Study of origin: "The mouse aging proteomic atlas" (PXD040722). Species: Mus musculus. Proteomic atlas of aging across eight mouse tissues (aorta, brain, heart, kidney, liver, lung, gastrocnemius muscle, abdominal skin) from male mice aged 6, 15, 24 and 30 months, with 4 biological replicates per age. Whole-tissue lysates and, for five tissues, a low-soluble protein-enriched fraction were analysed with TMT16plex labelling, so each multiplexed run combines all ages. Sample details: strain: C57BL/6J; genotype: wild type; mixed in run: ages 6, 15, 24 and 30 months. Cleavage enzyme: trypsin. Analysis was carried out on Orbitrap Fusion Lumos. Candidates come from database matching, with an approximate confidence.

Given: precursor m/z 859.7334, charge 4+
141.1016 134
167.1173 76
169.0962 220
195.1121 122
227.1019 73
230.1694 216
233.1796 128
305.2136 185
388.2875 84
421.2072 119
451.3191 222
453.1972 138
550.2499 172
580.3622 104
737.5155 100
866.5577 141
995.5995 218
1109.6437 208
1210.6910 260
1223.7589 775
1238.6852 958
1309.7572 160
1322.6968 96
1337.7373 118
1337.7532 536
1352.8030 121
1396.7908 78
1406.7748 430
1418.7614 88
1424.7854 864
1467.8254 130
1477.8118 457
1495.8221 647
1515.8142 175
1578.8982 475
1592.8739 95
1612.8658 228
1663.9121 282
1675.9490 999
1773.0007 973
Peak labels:
141.1016: int AP-CO
167.1173: int PP-CO
169.0962: int AP
195.1121: int PP
227.1019: int PE
305.2136: intact tag
421.2072: int PPPE
451.3191: y1
453.1972: int PPEE
550.2499: int PPPEE
580.3622: y2
737.5155: b1
866.5577: b2
995.5995: b3
1109.6437: b4
1210.6910: a5
1223.7589: y5
1238.6852: b5
1309.7572: a6
1337.7532: b6
1352.8030: y6
1396.7908: a7
1406.7748: b7-H2O
1424.7854: b7
1467.8254: a8
1477.8118: b8-H2O
1495.8221: b8
1578.8982: y8
1592.8739: b9
1663.9121: b10
1675.9490: y9
1773.0007: y10
Putative IDs:
1. (tmtpro)-K(tmtpro)EENEVSAPAPPPEEPNK(tmtpro)EK(tmtpro) - 0.99
Mods: a TMTpro tag on the N-terminus, a TMTpro tag on K1, a TMTpro tag on K18 and a TMTpro tag on K20 | Formula: C127[13C]28H251N29[15N]8O48 | Calculated mass: 3434.9039 Da | Backbone bonds with an ion: 16 of 19 | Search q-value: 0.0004 | Protein match: Myosin-binding protein C, slow-type (Mybpc1, Q6P6L5) | Position in protein: 7-26 | Taxon: Mus musculus | Precursor neutral mass: 3434.904 Da